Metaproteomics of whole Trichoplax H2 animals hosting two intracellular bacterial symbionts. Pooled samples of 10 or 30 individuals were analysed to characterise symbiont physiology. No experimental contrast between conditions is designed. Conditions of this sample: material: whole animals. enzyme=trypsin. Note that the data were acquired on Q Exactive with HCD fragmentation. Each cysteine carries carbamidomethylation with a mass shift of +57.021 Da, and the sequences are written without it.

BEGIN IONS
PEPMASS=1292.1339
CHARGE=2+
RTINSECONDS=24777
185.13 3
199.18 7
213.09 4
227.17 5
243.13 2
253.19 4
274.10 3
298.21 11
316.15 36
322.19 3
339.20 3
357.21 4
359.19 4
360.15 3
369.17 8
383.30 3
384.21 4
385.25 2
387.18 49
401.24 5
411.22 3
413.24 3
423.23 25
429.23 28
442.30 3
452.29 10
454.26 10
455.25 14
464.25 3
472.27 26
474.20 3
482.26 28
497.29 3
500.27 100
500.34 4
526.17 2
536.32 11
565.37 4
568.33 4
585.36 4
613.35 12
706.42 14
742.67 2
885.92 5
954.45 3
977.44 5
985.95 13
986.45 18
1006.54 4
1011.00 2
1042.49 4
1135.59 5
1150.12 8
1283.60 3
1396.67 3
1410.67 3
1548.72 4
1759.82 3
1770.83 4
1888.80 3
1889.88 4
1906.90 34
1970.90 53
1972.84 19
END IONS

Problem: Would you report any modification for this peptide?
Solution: Yes, as follows: oxidation on M14.

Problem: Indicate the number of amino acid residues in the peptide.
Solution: It contains 23 residues.

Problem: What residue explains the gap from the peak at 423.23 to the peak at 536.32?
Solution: Measured gap 113.09 versus residue mass 113.08: a match to leucine or isoleucine (L/I).

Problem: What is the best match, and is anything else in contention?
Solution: SDLIAIPDFNSGAM(ox)ENWGLITFR
Conf.: 99%

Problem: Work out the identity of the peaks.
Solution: 185.13 (internal-IA); 199.18 (internal-LI-CO); 213.09 (internal-PD); 227.17 (internal-LI); 298.21 (internal-LIA); 316.15 (b3); 322.19 (y2); 360.15 (internal-PDF); 401.24 (a4); 411.22 (b4-H2O); 423.23 (y3); 429.23 (b4); 472.27 (a5); 474.20 (internal-PDFN); 482.26 (b5-H2O); 500.27 (b5); 536.32 (y4); 585.36 (a6); 613.35 (b6); 706.42 (y6); 977.44 (y17-NH3++); 985.95 (y17++); 986.45 (y17++ isotope); 1006.54 (y8); 1042.49 (y18++); 1135.59 (y9); 1283.60 (precursor-NH3++); 1410.67 (y12); 1906.90 (y17-CH4SO); 1970.90 (y17)

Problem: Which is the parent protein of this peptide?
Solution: Aminopeptidase (TRIADDRAFT_36517, B3S7T8, Trichoplax adhaerens), residues 261 to 283.